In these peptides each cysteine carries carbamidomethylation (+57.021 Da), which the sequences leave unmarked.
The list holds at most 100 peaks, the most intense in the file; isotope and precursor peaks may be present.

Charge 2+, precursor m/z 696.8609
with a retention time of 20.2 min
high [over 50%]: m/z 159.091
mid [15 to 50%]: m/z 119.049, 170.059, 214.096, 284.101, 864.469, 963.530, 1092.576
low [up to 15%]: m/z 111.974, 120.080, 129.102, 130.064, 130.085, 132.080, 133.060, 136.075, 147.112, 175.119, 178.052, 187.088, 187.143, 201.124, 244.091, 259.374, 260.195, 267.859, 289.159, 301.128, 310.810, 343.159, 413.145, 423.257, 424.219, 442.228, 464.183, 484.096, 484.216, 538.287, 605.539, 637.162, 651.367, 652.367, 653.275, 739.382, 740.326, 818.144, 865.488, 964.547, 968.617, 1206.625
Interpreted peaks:
| m/z | ion |
|---|---|
| 159.091 | immonium W |
| 284.101 | b2-NH3 |
| 864.469 | y7 |
| 1092.576 | y9 |
| 136.075 | immonium Y |
| 423.257 | y3 |
| 147.112 | y1 |
| 1206.625 | y10 |
| 129.102 | y1-H2O |
| 301.128 | b2 |
| 442.228 | int(EVNV) |
| 413.145 | b3-NH3 |
| 651.367 | y5 |
| 130.085 | y1-NH3 |
| 343.159 | int(NEV) |
| 260.195 | y2 |
| 244.091 | int(NE) |
| 538.287 | y4 |
| 652.367 | y5 isotope |
Top candidate: WNEVNVLDYLK - very high, 99%
Monoisotopic mass: 1391.7085 Da | Mass error: -0.9 ppm | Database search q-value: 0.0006 | Observed mass: 1391.707 Da

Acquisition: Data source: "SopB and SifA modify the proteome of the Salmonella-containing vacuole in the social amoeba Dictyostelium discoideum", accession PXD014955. The study's record names Dictyostelium discoideum and Salmonella enterica subsp. enterica serovar Typhimurium str. 14028S. Conditions of this sample: fraction: gel slice 1. The proteins were cleaved with trypsin. Spectra were recorded on Q Exactive using HCD fragmentation.